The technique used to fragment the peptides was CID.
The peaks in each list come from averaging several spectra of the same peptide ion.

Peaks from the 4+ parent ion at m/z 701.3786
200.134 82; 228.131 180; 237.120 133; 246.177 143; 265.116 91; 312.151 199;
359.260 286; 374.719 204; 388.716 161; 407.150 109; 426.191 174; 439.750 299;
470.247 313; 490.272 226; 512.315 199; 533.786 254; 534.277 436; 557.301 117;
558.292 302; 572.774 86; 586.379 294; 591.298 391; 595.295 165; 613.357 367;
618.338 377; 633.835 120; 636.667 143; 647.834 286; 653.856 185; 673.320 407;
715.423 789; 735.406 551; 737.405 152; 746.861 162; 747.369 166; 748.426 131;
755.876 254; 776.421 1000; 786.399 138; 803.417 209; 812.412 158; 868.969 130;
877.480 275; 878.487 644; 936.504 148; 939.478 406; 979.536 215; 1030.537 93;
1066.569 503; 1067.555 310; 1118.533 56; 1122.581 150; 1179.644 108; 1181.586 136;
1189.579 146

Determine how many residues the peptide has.
Residue count: 23.

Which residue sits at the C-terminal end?
Lysine, symbol K.

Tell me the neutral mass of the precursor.
Computed: 2801.485 Da. Method: (m/z − 1.00728) × 4.

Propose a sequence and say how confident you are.
LRLETYYQNIESLLSTYENIIVK
Posterior probability: 99%

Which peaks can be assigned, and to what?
[(200.13, "internal NI-28"), (228.13, "internal NI"), (237.12, "internal TY-28"), (246.18, "y2"), (265.12, "internal TY"), (359.26, "y3"), (388.72, "b6^2+"), (407.15, "internal YEN"), (439.75, "y7^2+"), (470.25, "b7^2+"), (490.27, "y8^2+"), (512.32, "b4"), (533.79, "y9^2+"), (534.28, "b8^2+"), (586.38, "y5"), (591.30, "b9^2+"), (613.36, "b5"), (647.83, "b10^2+"), (715.42, "y6"), (746.86, "b12-18^2+"), (747.37, "b12-17^2+"), (748.43, "a6"), (755.88, "b12^2+"), (776.42, "b6"), (803.42, "b13-18^2+"), (812.41, "b13^2+"), (868.97, "b14^2+"), (878.49, "y7"), (939.48, "b7"), (979.54, "y8"), (1066.57, "y9"), (1067.56, "b8"), (1179.64, "y10"), (1181.59, "b9")]